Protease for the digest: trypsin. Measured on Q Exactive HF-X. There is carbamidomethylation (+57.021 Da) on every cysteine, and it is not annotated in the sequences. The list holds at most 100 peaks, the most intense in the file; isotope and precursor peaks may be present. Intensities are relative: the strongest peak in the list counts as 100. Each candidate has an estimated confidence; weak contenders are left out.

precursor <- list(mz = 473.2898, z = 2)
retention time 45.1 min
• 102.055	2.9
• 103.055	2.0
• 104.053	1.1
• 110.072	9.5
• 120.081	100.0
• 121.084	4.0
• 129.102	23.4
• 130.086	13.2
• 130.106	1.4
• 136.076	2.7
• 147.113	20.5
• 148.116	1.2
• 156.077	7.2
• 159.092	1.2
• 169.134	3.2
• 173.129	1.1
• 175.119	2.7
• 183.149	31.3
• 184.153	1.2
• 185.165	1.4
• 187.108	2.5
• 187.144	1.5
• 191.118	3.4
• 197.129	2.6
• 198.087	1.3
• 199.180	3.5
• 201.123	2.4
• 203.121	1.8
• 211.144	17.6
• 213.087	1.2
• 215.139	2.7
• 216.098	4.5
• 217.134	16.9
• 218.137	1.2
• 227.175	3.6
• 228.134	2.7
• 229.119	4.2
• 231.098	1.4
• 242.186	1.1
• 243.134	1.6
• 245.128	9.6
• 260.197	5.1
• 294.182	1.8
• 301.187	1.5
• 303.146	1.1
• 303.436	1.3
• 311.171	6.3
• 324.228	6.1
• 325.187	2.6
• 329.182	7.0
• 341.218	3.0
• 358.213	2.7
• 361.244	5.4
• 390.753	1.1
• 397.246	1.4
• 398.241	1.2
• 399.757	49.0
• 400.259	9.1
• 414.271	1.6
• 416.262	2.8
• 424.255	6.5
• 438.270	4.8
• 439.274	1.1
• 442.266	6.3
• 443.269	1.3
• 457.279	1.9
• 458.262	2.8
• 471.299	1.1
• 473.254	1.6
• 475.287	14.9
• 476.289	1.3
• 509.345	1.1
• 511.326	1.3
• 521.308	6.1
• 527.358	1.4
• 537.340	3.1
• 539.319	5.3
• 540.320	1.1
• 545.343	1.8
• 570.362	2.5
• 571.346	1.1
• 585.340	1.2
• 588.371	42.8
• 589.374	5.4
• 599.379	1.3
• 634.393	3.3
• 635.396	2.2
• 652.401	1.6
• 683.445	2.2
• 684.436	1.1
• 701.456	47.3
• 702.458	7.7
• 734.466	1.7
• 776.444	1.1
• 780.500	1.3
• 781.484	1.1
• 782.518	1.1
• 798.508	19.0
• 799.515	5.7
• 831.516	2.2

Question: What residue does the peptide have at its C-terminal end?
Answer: K, lysine.

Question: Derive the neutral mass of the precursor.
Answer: It comes to 944.565 Da, via (m/z − 1.00728) × 2.

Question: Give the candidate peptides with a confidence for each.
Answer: {"FPLINTLK": 0.99}

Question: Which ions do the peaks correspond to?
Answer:
147.113  y1 +K
260.197  y2 +L
361.244  y3 +T
475.287  y4 +N
588.371  y5 +I
701.456  y6 +L
798.508  y7 +P
399.757  y7²⁺
245.128  b2 +FP
358.213  b3 +L
471.299  b4 +I
585.340  b5 +N
129.102  y1-H2O
130.086  y1-NH3
242.186  y2-H2O
457.279  y4-H2O
458.262  y4-NH3
570.362  y5-H2O
571.346  y5-NH3
683.445  y6-H2O
684.436  y6-NH3
780.500  y7-H2O
781.484  y7-NH3
390.753  y7-H2O²⁺
217.134  a2
183.149  PL-CO internal
187.144  TL-CO internal
197.129  TL-H2O internal
198.087  NT-H2O internal
199.180  LI-CO internal
211.144  PL internal
215.139  TL internal
216.098  NT internal
227.175  LI internal
228.134  IN internal
311.171  INT-H2O internal
324.228  PLI internal
329.182  INT internal
341.218  LIN internal
438.270  PLIN internal
442.266  LINT internal
539.319  PLINT internal
652.401  PLINTL internal
120.081  immonium F
121.084  immonium F+i
130.106  y1-H2O+i
148.116  y1+i
184.153  PL-CO internal+i
218.137  a2+i
400.259  y7²⁺+i
439.274  PLIN internal+i
443.269  LINT internal+i
476.289  y4+i
540.320  PLINT internal+i
589.374  y5+i
702.458  y6+i
799.515  y7+i

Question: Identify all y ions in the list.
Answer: y1, y2, y3, y4, y5, y6 and y7.

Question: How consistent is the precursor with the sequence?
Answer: theoretical_mz=473.2920; error=-4.7 ppm.

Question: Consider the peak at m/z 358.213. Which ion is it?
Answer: The m/z 358.213 peak is b3, meaning the first 3 residues (FPL), charge 1+.